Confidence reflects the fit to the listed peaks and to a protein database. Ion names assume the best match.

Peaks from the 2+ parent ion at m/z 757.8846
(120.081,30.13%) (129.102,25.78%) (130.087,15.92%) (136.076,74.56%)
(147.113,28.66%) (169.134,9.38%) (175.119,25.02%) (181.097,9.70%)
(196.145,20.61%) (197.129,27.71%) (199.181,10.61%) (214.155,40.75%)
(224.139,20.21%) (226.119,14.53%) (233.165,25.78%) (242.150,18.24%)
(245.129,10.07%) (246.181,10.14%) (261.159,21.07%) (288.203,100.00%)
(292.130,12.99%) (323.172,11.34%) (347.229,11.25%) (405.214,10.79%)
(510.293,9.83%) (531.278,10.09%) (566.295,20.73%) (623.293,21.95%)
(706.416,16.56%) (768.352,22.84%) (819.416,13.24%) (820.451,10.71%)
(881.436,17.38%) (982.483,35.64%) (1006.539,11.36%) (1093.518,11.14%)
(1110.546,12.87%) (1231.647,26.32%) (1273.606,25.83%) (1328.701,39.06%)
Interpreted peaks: 129.102 (y1-H2O); 130.087 (y1-NH3); 136.076 (immonium Y); 147.113 (y1); 246.181 (y2); 323.172 (internal PPQ); 347.229 (y3); 510.293 (y4); 623.293 (internal PPQWN); 706.416 (y6); 820.451 (y7); 1006.539 (y8); 1231.647 (y10); 1328.701 (y11)
First choice: DAPPQWNPVYTVK
Match probability: 0.99
Other candidates: nothing close
PTMs: none | Elemental formula: C71H103N17O20 | Precursor mass error: -1.2 ppm | Explained intensity: 35% | Cleavages seen: 9 of 12 | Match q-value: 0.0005 | Observed mass: 1513.755 Da | Stretches of unproven order: D1-A2, P4-Q5, P8-V9
Probable second peptide in the scan: QLYQTLSDYDIR [z=2] - 175.119 (y1); 242.150 (b2); 288.203 (y2); 405.214 (b3); 566.295 (y4); 768.352 (y6); 881.436 (y7); 982.483 (y8); 1110.546 (y9); 1273.606 (y10)

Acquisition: The study's record names Spodoptera frugiperda and Trichoplusia ni. Experimental condition: strain: Sf21; material: cells; extract: tryptic peptides, high pH reversed-phase prefractionated; method: MaxQuant Andromeda peak list, HCD FTMS. Digestion enzyme: trypsin. Fragments with a clear isotope pattern were recalculated as singly charged ions.